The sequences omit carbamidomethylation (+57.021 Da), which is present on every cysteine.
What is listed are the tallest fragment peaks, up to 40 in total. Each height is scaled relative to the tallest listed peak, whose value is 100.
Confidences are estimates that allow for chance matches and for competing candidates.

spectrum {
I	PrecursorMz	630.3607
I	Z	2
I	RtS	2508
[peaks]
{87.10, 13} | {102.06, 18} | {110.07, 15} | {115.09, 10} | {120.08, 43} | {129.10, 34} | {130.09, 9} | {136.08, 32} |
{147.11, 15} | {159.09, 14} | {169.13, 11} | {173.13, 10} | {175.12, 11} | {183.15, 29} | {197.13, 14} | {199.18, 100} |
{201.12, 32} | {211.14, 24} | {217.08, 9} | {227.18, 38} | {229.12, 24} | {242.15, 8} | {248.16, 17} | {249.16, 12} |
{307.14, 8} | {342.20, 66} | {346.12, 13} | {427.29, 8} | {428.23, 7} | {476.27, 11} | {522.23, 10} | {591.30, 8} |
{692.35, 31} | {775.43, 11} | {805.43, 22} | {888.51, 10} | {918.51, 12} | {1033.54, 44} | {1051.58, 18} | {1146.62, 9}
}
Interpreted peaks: 147.11 -> y1 +K, 248.16 -> y2 +T, 476.27 -> y4 +EV, 591.30 -> y5 +D, 692.35 -> y6 +T, 805.43 -> y7 +I, 918.51 -> y8 +L, 1033.54 -> y9 +D, 1146.62 -> y10 +L, 227.18 -> b2 +IL, 342.20 -> b3 +D, 129.10 -> y1-H2O, 130.09 -> y1-NH3, 199.18 -> a2, 173.13 -> VT-CO internal, 201.12 -> VT internal, 217.08 -> TD internal, 229.12 -> LD internal, 346.12 -> TDE internal, 102.06 -> immonium E
Proposed sequence: ILDLITDEVTK, 0.99
Mods: none
Formula: C56H98N12O20
Share of listed intensity explained: 63%
Bond coverage: 9 of 10
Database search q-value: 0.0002
Neutral mass: 1258.707 Da
Stretches of unproven order: E8-V9

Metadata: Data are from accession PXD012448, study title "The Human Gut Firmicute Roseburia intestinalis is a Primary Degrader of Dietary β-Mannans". Sample organism: Roseburia intestinalis L1-82. Experimental condition: strain: L1-82; genome: PRJNA30005; medium: YCFA with 0.5% acetylated galactoglucomannan; time: mid-exponential phase. The digestion used trypsin. Fragmentation by HCD; spectra measured on Q Exactive.